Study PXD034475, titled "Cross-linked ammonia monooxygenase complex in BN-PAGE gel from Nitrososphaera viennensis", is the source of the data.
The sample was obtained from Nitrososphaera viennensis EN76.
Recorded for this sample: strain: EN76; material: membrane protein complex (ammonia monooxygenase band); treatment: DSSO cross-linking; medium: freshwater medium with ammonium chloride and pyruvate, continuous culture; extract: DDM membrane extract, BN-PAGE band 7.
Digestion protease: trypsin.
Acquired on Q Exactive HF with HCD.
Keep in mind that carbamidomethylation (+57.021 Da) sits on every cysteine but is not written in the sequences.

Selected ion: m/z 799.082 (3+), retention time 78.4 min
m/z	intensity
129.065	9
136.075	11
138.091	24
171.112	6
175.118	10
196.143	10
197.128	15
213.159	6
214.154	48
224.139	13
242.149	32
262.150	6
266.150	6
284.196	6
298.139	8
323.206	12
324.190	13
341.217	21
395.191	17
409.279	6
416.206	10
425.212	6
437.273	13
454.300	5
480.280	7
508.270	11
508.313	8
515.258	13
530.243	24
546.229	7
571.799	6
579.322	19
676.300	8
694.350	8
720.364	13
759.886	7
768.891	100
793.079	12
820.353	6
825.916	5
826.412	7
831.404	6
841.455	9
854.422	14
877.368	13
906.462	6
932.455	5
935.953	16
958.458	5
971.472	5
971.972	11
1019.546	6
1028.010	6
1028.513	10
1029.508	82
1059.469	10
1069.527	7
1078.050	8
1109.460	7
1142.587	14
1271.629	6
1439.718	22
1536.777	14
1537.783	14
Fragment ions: 175.118 is y1 | 579.322 is y5 | 694.350 is y6 | 831.404 is y7 | 416.206 is y7++ | 932.455 is y8 | 1029.508 is y9 | 515.258 is y9++ | 1142.587 is y10 | 571.799 is y10++ | 1271.629 is y11 | 1439.718 is y13 | 720.364 is y13++ | 1536.777 is y14 | 768.891 is y14++ | 825.916 is y15++ | 854.422 is y16++ | 935.953 is y17++ | 971.472 is y18++ | 1028.010 is y19++ | 242.149 is b2 | 341.217 is b3 | 454.300 is b4 | 759.886 is y14-H2O++ | 224.139 is b2-H2O | 323.206 is b3-H2O | 324.190 is b3-NH3 | 437.273 is b4-NH3 | 508.313 is b5-NH3 | 841.455 is b8-H2O | 214.154 is a2 | 793.079 is parent-H2O+++ | 213.159 is internal IV | 266.150 is internal PPA | 284.196 is internal VLA | 298.139 is internal PAE | 395.191 is internal PPAE | 508.270 is internal PPAEI | 136.075 is Y immonium | 826.412 is y15++ iso1 | 971.972 is y18++ iso1 | 1028.513 is y19++ iso1 | 1537.783 is y14 iso1
Peptide candidates:
* QIVLAYGNPPAEIPTHDFGSLR (near certain)
Molecular formula: C109H167N29O32
Calculated mass: 2394.2332 Da
Share of listed intensity explained: 77%
Backbone bonds with an ion: 16 of 21
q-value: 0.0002
Species: Nitrososphaera viennensis
Stretches of unproven order: Q1-I2, P10-A11, F18-L21